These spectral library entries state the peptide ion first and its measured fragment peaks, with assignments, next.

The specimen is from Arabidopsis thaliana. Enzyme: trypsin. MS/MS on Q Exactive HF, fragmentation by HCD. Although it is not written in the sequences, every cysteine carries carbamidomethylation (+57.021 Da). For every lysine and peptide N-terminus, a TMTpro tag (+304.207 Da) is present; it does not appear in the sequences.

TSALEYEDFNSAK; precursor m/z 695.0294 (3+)
101.072 / 69
102.056 / 254 <imm E>
110.072 / 161
112.087 / 63
116.071 / 57
120.081 / 561 <imm F>
136.076 / 759 <imm Y>
158.093 / 88
159.092 / 140
173.150 / 55
175.119 / 465
199.108 / 46
202.082 / 56
227.103 / 75
230.171 / 596
232.177 / 147
235.108 / 86
245.077 / 74
247.108 / 52
262.119 / 45
263.106 / 76
265.119 / 80
269.125 / 54
286.152 / 47
287.135 / 60
291.101 / 116
293.113 / 90
304.162 / 953
305.215 / 471 <whole tag>
326.170 / 57
362.175 / 72
362.236 / 48
388.288 / 300
390.170 / 161
390.304 / 44
404.283 / 59
406.263 / 93 <b1+>
408.140 / 87 <int(YED)>
408.269 / 94
418.299 / 123
419.258 / 172
420.239 / 51
434.258 / 57
450.317 / 59
451.320 / 1000 <y1+>
452.283 / 52
470.225 / 68
483.269 / 77
492.296 / 82
502.278 / 45
508.343 / 184
522.358 / 246 <y2+>
525.301 / 62
532.342 / 64
536.338 / 53 <a3+>
538.357 / 116
548.376 / 63
550.388 / 40
562.352 / 47
564.332 / 339 <b3+>
566.331 / 83
580.362 / 68
609.390 / 193 <y3+>
638.383 / 102
645.427 / 108
647.368 / 85
651.440 / 60
665.394 / 81
676.444 / 63
677.416 / 313 <b4+>
706.407 / 62 <y4-NH3+>
709.407 / 51
710.366 / 45
713.420 / 39
718.480 / 120
723.433 / 103 <y4+>
729.390 / 67
736.339 / 41
778.464 / 44 <a5+>
786.410 / 102
805.458 / 43
806.459 / 490 <b5+>
809.435 / 46
815.533 / 222
969.539 / 47
1087.542 / 96
1172.684 / 48
1173.662 / 40
1174.691 / 58
1213.601 / 53 <b8+>
1218.561 / 65
1230.568 / 53
1231.566 / 62
1231.694 / 42
1232.693 / 51
1233.575 / 140
1233.707 / 65
1234.579 / 172
1234.708 / 81
1235.583 / 253
Confidence: 0.90

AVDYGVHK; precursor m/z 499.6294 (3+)
101.071 / 152
102.001 / 12
102.055 / 77
110.072 / 324 <imm H>
116.017 / 45
117.066 / 13
119.050 / 43
120.081 / 23
136.076 / 995 <imm Y>
153.066 / 14
156.077 / 36
166.061 / 14
173.150 / 24
175.119 / 45
178.167 / 14
181.061 / 34
181.097 / 23
194.648 / 12
198.088 / 17
199.055 / 20
199.072 / 19
219.693 / 14
220.645 / 28
221.092 / 12
222.157 / 20
226.165 / 13 <y1++>
227.049 / 19
230.170 / 240
232.178 / 52
244.076 / 31
248.194 / 29
262.086 / 29
272.070 / 25
281.680 / 16
285.688 / 18
290.081 / 17
292.129 / 30
294.693 / 187 <y2++>
296.203 / 16
304.211 / 18
304.230 / 21
305.214 / 341 <whole tag>
307.172 / 15
348.256 / 38 <a1+>
359.214 / 13
361.695 / 13
376.252 / 119 <b1+>
388.288 / 103
406.262 / 17
416.235 / 14
418.298 / 21
431.253 / 20
432.256 / 22
433.261 / 35
434.258 / 98
439.279 / 19
440.283 / 261
450.317 / 39
451.320 / 792 <y1+>
454.270 / 14 <y5++>
461.304 / 20
463.284 / 37
467.275 / 65
468.278 / 1000
475.320 / 62 <b2+>
522.359 / 13
547.343 / 46
562.353 / 84 <a3+>
564.406 / 41
565.353 / 12
580.363 / 186
588.380 / 107 <y2+>
590.347 / 240 <b3+>
603.346 / 107
613.368 / 14
630.339 / 20
631.341 / 299
648.368 / 95
693.450 / 19
725.420 / 18 <a4+>
731.403 / 33
740.393 / 92
744.476 / 16 <y4+>
753.412 / 45 <b4+>
759.400 / 76
768.492 / 22
810.432 / 142 <b5+>
828.422 / 25
837.520 / 30
838.520 / 64
840.528 / 85
841.530 / 128
842.535 / 152
843.450 / 13
843.536 / 152
845.403 / 20
846.418 / 12
851.427 / 22
881.519 / 16
909.503 / 31 <b6+>
Confidence: 0.99

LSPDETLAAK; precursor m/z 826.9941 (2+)
110.072 / 27
136.076 / 20
172.087 / 23
173.150 / 47
175.119 / 33
178.166 / 29
185.092 / 20 <int(SP)>
199.050 / 26
213.087 / 62 <int(PD)>
230.171 / 541
232.177 / 111
248.194 / 51
262.151 / 30
300.118 / 28 <int(SPD)>
301.782 / 36
304.229 / 39
305.194 / 21
305.214 / 495 <whole tag>
323.224 / 31
342.130 / 89 <int(PDE)>
364.229 / 21
388.288 / 111
390.303 / 401 <a1+>
406.260 / 26
417.293 / 29
418.298 / 1000 <b1+>
425.164 / 50
429.160 / 33 <int(SPDE)>
438.275 / 28
443.175 / 53 <int(PDET)>
450.315 / 26
451.320 / 646 <y1+>
461.337 / 24
475.319 / 21
477.336 / 90 <a2+>
487.320 / 67 <b2-H2O+>
505.331 / 687 <b2+>
508.338 / 20
512.196 / 41
521.353 / 20
522.357 / 549 <y2+>
530.205 / 42
538.247 / 30
556.261 / 27 <int(PDETL)>
593.394 / 447 <y3+>
615.297 / 30
625.282 / 25
627.295 / 48 <int(PDETLA)>
643.290 / 23
680.322 / 21
696.318 / 35
698.342 / 23
706.478 / 192 <y4+>
714.331 / 21
717.410 / 318 <b4+>
759.375 / 21
807.526 / 159 <y5+>
817.983 / 41 <prec-H2O++>
818.470 / 48 <prec-NH3++>
844.441 / 25
846.450 / 184 <b5+>
903.477 / 48
918.560 / 43 <y6-H2O+>
919.487 / 54
929.492 / 51 <b6-H2O+>
936.566 / 156 <y6+>
947.499 / 225 <b6+>
976.519 / 20
991.527 / 21
992.531 / 26
993.536 / 50
1016.567 / 39
1032.598 / 50
1042.575 / 75 <b7-H2O+>
1051.607 / 42
1060.582 / 228 <b7+>
1069.533 / 34
1080.573 / 29
1081.572 / 40
1103.627 / 28 <a8+>
1130.648 / 25
1131.620 / 232 <b8+>
1148.647 / 271 <y8+>
1202.662 / 144 <b9+>
1218.697 / 20
1219.685 / 22
1220.687 / 23
1235.680 / 176 <y9+>
1348.783 / 43
1423.799 / 75
1424.823 / 45
1477.846 / 23
1478.845 / 39
1479.863 / 59
1480.841 / 72
1492.847 / 89
1493.844 / 145
1495.849 / 230
1496.851 / 338
1497.855 / 478
Confidence: 0.99

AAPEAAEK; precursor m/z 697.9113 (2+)
100.901 / 116
105.897 / 95
113.910 / 115
115.348 / 82
148.778 / 129
175.119 / 355
183.696 / 99
183.706 / 88
196.309 / 86
230.170 / 683
232.176 / 94
237.561 / 89
289.404 / 96
298.140 / 89 <int(APE)>
301.772 / 284
305.215 / 526 <whole tag>
348.257 / 181 <a1+>
362.236 / 148
376.252 / 972 <b1+>
383.205 / 108
390.304 / 265
401.214 / 510
416.338 / 111
418.300 / 335
419.257 / 149
419.293 / 116 <a2+>
420.241 / 112
420.313 / 154
447.288 / 1000 <b2+>
451.321 / 544 <y1+>
521.748 / 95
547.663 / 100
580.364 / 266 <y2+>
634.374 / 932 <y3-NH3+>
651.402 / 237 <y3+>
673.383 / 136 <b4+>
722.441 / 338 <y4+>
744.425 / 172 <b5+>
792.415 / 91
815.465 / 142 <b6+>
840.373 / 268
944.507 / 130 <b7+>
947.541 / 98
948.531 / 866 <y6+>
949.546 / 248
1019.578 / 207 <y7+>
1235.697 / 134
1236.704 / 142
1237.718 / 187
1238.710 / 320
1239.704 / 425
1240.709 / 474
Confidence: 0.99

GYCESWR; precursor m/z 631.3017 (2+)
101.072 / 70
102.056 / 104 <imm E>
110.072 / 268
112.087 / 129 <imm R-NH3>
116.071 / 105
136.076 / 425 <imm Y>
158.093 / 234 <y1-NH3+>
159.092 / 325 <imm W>
167.082 / 60
169.097 / 82
173.150 / 69
175.119 / 1000 <y1+>
181.098 / 79
185.092 / 133
186.124 / 75
201.124 / 58
207.124 / 104
210.026 / 99
230.171 / 591
232.177 / 142
246.124 / 77
246.156 / 110
254.114 / 79
274.119 / 78
283.140 / 57
290.081 / 88
305.214 / 406 <whole tag>
312.167 / 119
327.146 / 63
329.198 / 73
344.173 / 101 <y2-NH3+>
345.123 / 61
348.257 / 67
361.199 / 98 <y2+>
362.236 / 117 <b1+>
376.252 / 180
377.113 / 86
384.715 / 79
388.288 / 151
393.720 / 85
419.259 / 66
420.241 / 96
428.715 / 70
448.231 / 300 <y3+>
451.320 / 406
490.295 / 77
505.295 / 470
508.342 / 70
525.302 / 125 <b2+>
533.336 / 64
533.726 / 106
535.271 / 68
538.355 / 84
542.281 / 64
547.724 / 86
548.300 / 143
548.373 / 169
561.332 / 162
564.405 / 115
568.282 / 91
585.311 / 499
592.326 / 75
684.378 / 136
685.331 / 58 <b3+>
685.396 / 270
691.394 / 65
694.442 / 76
703.398 / 174
724.395 / 62
736.343 / 162
762.433 / 56
786.447 / 66
798.480 / 104
804.448 / 83
814.373 / 128 <b4+>
829.490 / 83
860.327 / 103
884.510 / 90
890.491 / 62
899.409 / 60
901.403 / 94 <b5+>
1032.456 / 73
1033.605 / 58
1087.475 / 76 <b6+>
1088.478 / 84 <b6+ 13C>
1089.483 / 169
1090.626 / 60
1101.491 / 198
1101.608 / 65
1102.627 / 124
1103.495 / 186
1103.629 / 166
1104.498 / 246
1105.500 / 407
1105.640 / 345
1106.355 / 62
1106.506 / 519
1107.358 / 79
1107.507 / 676
1107.648 / 350
Confidence: 0.99